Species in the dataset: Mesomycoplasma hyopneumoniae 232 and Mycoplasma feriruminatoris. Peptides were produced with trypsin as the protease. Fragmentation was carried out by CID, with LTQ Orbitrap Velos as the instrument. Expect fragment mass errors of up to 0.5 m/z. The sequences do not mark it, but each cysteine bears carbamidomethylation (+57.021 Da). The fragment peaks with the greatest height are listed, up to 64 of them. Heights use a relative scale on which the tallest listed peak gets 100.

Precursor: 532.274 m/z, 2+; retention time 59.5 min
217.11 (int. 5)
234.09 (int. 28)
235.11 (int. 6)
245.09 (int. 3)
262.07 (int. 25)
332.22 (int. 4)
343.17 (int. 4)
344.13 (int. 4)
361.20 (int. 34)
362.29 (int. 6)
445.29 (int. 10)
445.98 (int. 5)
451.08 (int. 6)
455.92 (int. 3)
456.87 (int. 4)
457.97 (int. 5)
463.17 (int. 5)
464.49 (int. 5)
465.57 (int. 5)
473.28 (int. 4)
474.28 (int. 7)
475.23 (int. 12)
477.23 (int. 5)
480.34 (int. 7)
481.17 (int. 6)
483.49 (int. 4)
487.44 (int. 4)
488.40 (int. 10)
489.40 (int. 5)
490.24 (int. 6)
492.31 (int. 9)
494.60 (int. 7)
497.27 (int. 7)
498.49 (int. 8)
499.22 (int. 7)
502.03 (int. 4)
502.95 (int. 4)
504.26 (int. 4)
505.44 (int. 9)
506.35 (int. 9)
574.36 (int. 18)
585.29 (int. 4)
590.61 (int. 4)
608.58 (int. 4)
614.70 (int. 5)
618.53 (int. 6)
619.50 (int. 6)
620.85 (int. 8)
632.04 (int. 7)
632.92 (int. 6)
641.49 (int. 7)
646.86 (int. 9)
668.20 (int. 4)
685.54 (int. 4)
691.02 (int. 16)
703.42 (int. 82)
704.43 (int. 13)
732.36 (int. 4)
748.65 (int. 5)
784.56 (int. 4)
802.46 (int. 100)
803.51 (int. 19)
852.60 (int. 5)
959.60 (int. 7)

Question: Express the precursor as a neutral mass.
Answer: 1062.533 Da, calculated as (m/z − 1.00728) × 2.

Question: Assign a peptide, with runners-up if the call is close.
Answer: NFVEELNAK
Probability: 99%

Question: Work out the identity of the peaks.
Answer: 332.22 (y3+ +NAK), 445.29 (y4+ +L), 574.36 (y5+ +E), 703.42 (y6+ +E), 802.46 (y7+ +V), 475.23 (y8++ +F), 262.07 (b2+ +NF), 361.20 (b3+ +V), 490.24 (b4+ +E), 732.36 (b6+ +EL), 245.09 (b2-NH3+), 343.17 (b3-H2O+), 344.13 (b3-NH3+), 473.28 (b4-NH3+), 234.09 (a2+), 362.29 (b3+ 13C), 704.43 (y6+ 13C), 803.51 (y7+ 13C)

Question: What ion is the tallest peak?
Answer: mz=802.46; ion=y7+; description=the last 7 residues (VEELNAK), charge 1+

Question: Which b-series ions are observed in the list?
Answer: b2, b3, b4 and b6.